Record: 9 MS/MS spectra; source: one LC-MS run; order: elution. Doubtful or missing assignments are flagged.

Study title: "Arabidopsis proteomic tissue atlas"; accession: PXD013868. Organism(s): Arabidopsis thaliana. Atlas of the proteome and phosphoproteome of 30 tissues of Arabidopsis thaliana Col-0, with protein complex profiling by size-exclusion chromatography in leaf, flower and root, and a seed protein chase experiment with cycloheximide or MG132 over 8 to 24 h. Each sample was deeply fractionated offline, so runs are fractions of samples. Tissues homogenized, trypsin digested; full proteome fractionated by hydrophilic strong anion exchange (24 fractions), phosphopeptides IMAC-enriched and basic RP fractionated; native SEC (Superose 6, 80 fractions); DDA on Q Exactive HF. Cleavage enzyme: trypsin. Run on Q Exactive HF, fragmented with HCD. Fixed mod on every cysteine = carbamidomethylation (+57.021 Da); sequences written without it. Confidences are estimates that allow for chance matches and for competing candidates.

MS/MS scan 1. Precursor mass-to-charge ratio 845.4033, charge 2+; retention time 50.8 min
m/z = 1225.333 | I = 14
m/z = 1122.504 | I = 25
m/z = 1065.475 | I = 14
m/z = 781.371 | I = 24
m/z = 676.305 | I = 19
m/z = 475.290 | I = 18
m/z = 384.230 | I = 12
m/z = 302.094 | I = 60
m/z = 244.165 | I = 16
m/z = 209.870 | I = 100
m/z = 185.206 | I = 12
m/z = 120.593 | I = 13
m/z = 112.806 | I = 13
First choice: GAPLTQGCCNGVTNLK - 0.90
Bond coverage: 5 of 15
Peak annotations:
475.290	y4
676.305	y12++
781.371	y14++
1065.475	y9
1122.504	y10

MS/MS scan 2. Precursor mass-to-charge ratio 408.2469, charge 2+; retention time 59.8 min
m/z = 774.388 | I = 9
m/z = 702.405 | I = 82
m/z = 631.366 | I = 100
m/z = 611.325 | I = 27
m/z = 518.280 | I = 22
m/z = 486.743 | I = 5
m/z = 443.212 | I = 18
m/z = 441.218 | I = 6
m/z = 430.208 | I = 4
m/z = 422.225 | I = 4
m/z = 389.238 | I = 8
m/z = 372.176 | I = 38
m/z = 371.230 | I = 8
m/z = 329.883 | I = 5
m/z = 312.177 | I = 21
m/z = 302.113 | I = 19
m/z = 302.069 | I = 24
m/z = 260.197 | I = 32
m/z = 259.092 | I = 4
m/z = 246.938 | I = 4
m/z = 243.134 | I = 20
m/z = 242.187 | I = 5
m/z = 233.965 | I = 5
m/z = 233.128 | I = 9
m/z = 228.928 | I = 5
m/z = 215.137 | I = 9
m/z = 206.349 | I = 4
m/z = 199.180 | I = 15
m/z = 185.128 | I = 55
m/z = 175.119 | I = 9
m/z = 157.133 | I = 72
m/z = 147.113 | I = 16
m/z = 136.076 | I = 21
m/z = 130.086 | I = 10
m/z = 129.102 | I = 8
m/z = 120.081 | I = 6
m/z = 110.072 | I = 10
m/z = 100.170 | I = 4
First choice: LALEEIK - 0.98
Bond coverage: 6 of 6
Peak annotations:
129.102	y1-H2O
130.086	y1-NH3
147.113	y1
157.133	a2
185.128	b2
215.137	int. LE-CO
242.187	y2-H2O
243.134	int. LE
259.092	int. EE
260.197	y2
371.230	y3-H2O
372.176	int. LEE
389.238	y3
443.212	int. ALEE
518.280	y4
631.366	y5
702.405	y6

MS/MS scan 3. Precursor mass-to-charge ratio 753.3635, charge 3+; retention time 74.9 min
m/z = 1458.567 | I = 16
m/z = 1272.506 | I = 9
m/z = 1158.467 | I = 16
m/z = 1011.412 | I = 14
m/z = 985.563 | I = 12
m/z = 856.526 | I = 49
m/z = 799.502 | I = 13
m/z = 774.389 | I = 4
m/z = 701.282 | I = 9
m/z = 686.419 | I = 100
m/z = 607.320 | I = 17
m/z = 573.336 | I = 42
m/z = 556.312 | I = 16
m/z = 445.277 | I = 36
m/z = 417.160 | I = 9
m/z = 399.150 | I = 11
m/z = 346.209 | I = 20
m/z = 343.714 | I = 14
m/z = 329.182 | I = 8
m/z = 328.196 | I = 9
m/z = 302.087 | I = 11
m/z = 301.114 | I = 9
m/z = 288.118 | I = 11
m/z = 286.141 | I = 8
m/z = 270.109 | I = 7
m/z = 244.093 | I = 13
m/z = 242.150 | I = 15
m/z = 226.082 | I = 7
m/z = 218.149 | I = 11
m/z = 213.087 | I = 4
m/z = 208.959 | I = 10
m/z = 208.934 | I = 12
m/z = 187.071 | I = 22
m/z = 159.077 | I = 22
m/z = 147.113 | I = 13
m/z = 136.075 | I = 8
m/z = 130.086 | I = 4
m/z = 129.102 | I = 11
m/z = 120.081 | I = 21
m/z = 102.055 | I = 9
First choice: none found
Seems to contain ions of: DATEVNHEDFNEGIIQVQAK (3+), giving y1 147.113, b2 187.071, y2 218.149, b3 288.118, y3 346.209, b4 417.160, y4 445.277, y5 573.336, y6 686.419, y7 799.502, y8 856.526, y9 985.563, b10 1158.467, b11 1272.506

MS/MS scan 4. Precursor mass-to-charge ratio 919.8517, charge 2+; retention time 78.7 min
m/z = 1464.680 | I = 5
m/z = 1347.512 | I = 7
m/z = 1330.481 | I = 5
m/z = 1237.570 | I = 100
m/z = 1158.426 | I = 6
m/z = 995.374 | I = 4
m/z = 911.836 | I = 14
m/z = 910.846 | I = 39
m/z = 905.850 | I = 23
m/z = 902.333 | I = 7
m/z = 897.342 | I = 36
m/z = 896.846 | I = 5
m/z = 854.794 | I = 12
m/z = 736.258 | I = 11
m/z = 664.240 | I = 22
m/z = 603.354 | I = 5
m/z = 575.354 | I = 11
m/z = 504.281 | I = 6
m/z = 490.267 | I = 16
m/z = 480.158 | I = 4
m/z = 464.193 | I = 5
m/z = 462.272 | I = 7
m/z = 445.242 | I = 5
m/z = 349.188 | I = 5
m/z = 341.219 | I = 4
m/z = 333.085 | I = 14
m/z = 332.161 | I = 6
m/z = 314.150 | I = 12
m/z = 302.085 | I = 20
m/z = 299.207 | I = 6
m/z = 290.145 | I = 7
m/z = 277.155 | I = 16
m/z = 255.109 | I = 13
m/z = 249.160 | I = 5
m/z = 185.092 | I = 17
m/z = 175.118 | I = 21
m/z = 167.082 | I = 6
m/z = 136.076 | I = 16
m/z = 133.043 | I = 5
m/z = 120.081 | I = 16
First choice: no peptide assigned

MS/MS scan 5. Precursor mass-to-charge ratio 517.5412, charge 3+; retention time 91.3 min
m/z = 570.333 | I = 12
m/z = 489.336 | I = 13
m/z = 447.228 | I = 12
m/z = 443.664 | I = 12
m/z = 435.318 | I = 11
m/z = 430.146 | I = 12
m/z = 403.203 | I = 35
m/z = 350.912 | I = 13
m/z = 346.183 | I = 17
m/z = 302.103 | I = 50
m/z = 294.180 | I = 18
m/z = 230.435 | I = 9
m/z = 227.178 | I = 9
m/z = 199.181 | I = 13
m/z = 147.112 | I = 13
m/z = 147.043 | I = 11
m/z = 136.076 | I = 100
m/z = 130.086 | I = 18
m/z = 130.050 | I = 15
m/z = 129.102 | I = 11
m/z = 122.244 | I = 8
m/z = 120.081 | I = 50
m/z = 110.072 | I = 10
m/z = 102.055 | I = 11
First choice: not identified

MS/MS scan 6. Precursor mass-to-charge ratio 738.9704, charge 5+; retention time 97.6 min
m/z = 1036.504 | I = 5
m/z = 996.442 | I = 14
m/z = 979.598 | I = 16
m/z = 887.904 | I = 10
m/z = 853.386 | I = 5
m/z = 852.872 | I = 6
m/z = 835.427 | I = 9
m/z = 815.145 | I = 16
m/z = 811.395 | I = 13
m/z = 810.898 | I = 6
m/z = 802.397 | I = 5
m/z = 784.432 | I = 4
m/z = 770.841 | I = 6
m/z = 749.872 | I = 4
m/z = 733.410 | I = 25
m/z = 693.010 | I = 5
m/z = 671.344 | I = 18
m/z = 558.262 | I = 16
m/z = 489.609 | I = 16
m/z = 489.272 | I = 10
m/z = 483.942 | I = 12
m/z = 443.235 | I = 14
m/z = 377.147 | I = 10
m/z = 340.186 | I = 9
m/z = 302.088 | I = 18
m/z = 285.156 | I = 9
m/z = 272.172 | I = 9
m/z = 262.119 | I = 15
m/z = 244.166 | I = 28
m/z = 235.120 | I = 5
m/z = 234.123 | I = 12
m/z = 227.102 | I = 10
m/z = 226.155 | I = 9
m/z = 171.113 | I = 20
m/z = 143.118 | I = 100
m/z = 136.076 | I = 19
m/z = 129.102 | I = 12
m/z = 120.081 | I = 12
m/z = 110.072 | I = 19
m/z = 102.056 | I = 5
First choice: no confident match

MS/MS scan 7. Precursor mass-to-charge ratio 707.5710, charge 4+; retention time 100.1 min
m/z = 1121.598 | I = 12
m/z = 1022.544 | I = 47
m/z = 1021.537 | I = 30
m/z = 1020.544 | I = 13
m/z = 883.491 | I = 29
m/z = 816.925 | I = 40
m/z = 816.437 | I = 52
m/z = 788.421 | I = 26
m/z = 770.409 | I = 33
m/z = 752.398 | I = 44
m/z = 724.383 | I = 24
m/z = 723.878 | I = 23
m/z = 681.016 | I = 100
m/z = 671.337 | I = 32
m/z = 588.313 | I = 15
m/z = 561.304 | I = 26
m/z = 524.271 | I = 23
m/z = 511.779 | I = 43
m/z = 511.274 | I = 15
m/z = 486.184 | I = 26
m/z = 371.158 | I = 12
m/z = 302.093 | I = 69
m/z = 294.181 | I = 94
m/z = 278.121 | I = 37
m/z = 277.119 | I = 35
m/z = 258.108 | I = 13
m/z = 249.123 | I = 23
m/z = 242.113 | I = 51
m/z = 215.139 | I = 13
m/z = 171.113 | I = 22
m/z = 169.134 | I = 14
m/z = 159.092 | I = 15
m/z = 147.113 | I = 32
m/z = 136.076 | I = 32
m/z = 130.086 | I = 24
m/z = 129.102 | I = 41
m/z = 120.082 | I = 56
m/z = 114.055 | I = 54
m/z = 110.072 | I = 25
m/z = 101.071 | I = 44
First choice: no reliable match

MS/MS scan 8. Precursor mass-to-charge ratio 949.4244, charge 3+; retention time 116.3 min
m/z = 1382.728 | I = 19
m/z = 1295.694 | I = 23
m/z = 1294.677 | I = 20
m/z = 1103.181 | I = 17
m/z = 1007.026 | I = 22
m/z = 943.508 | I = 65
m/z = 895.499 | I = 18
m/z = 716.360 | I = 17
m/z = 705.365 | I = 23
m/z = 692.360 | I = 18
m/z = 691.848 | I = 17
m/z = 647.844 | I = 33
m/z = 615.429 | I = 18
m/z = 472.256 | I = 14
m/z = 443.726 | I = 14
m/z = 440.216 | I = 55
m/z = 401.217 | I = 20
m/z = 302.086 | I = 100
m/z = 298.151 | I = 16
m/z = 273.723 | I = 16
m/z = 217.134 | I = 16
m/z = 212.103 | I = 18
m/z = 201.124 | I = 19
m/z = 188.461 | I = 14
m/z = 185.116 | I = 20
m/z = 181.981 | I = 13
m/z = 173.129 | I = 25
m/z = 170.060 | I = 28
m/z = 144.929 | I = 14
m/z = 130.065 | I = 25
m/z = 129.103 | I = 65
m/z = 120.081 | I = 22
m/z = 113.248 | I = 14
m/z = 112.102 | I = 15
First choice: unidentified

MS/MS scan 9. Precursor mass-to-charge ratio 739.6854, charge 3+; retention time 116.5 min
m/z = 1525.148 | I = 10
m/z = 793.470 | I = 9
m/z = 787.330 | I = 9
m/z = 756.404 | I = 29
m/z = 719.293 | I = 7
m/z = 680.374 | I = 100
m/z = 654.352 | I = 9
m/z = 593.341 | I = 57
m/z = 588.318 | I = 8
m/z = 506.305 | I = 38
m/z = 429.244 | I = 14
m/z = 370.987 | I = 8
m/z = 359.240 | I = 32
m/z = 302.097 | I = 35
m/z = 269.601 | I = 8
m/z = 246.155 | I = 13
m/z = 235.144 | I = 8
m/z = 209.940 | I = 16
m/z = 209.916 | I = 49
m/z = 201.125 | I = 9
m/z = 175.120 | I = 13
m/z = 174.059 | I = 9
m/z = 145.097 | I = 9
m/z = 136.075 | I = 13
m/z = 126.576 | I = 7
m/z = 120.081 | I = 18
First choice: unknown